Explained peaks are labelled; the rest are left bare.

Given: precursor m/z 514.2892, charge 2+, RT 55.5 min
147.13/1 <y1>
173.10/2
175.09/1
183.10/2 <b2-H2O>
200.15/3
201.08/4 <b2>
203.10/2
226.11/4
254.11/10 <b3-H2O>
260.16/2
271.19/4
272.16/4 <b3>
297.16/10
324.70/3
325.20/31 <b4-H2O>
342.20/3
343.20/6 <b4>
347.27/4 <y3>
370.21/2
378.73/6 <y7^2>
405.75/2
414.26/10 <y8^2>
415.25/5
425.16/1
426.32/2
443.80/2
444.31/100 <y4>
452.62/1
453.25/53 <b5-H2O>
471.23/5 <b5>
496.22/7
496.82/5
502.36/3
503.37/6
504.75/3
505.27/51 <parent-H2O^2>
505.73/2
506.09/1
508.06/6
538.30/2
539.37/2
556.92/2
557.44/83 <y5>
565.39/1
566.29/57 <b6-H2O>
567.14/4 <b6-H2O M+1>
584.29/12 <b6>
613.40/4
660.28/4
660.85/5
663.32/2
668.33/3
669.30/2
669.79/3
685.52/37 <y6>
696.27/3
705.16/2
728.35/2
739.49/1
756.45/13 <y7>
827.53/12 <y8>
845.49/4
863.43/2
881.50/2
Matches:
* EAAAQLPSLK (very high)
Calculated mass: 1026.5710 Da; Matched intensity: 80%; Cleavages seen: 7 of 9; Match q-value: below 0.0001; Protein: V-type proton ATPase subunit E (AB1Y20_000141, A0AB34K799); Taxon: Prymnesium parvum; Order not fixed by the main ion series: E1-A2, S8-L9

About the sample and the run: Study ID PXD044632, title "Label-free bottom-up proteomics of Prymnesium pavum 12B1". Organism(s): Prymnesium parvum. Experimental condition: strain: 12B1; material: lyophilized cell pellet; extract: tryptic peptides (urea/SDS lysate). The digest was prepared with trypsin. Mass spectrometer Orbitrap Fusion, fragmentation CID. Fragment tolerance: 0.5 m/z.